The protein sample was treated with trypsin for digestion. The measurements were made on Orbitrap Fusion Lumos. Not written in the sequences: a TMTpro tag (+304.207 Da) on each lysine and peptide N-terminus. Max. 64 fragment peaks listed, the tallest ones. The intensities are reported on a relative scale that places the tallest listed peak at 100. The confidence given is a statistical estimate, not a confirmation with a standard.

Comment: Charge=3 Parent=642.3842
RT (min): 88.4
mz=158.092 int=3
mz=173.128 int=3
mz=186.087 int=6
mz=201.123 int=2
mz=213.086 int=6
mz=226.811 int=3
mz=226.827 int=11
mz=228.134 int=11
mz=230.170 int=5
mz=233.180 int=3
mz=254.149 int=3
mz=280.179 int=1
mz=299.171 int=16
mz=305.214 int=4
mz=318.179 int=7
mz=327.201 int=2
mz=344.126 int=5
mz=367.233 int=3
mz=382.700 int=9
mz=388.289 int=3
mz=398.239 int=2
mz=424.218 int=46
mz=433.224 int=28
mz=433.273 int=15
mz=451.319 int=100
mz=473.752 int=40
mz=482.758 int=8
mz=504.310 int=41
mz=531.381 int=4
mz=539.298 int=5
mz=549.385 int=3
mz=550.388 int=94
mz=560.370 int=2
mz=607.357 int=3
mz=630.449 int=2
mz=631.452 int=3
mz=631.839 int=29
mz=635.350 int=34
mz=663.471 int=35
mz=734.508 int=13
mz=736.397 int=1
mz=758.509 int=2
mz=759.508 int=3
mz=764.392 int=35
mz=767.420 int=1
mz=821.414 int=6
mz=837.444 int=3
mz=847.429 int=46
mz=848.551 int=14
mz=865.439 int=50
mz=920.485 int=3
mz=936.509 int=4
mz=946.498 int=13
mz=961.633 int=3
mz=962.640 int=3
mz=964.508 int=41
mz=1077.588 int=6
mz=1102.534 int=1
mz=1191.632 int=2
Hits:
1. QAMETVINALVK	secure, 99%
PTMs: only the fixed ones
Elemental formula: C73[13C]14H151N17[15N]4O24S
Calculated monoisotopic mass: 1924.1313 Da
Share of listed intensity explained: 71%
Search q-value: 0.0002
Residues whose order the peaks leave open: none
Assignments:
mz=158.092 int=3 (NA-CO internal)
mz=173.128 int=3 (TV-CO internal)
mz=186.087 int=6 (NA internal)
mz=201.123 int=2 (TV internal)
mz=213.086 int=6 (unknown)
mz=226.811 int=3 (unknown)
mz=226.827 int=11 (unknown)
mz=228.134 int=11 (IN internal)
mz=230.170 int=5 (unknown)
mz=233.180 int=3 (unknown)
mz=254.149 int=3 (unknown)
mz=280.179 int=1 (unknown)
mz=299.171 int=16 (INA internal)
mz=305.214 int=4 (cleaved tag)
mz=318.179 int=7 (unknown)
mz=327.201 int=2 (VIN internal)
mz=344.126 int=5 (unknown)
mz=367.233 int=3 (unknown)
mz=382.700 int=9 (unknown)
mz=388.289 int=3 (unknown)
mz=398.239 int=2 (VINA internal)
mz=424.218 int=46 (unknown)
mz=433.224 int=28 (unknown)
mz=433.273 int=15 (b1+)
mz=451.319 int=100 (y1+)
mz=473.752 int=40 (unknown)
mz=482.758 int=8 (unknown)
mz=504.310 int=41 (b2+)
mz=531.381 int=4 (unknown)
mz=539.298 int=5 (unknown)
mz=549.385 int=3 (unknown)
mz=550.388 int=94 (y2+)
mz=560.370 int=2 (unknown)
mz=607.357 int=3 (a3+)
mz=630.449 int=2 (unknown)
mz=631.452 int=3 (unknown)
mz=631.839 int=29 (unknown)
mz=635.350 int=34 (b3+)
mz=663.471 int=35 (y3+)
mz=734.508 int=13 (y4+)
mz=736.397 int=1 (a4+)
mz=758.509 int=2 (unknown)
mz=759.508 int=3 (unknown)
mz=764.392 int=35 (b4+)
mz=767.420 int=1 (unknown)
mz=821.414 int=6 (unknown)
mz=837.444 int=3 (a5+)
mz=847.429 int=46 (b5-H2O+)
mz=848.551 int=14 (y5+)
mz=865.439 int=50 (b5+)
mz=920.485 int=3 (unknown)
mz=936.509 int=4 (a6+)
mz=946.498 int=13 (b6-H2O+)
mz=961.633 int=3 (y6+)
mz=962.640 int=3 (y6+ iso1)
mz=964.508 int=41 (b6+)
mz=1077.588 int=6 (b7+)
mz=1102.534 int=1 (unknown)
mz=1191.632 int=2 (b8+)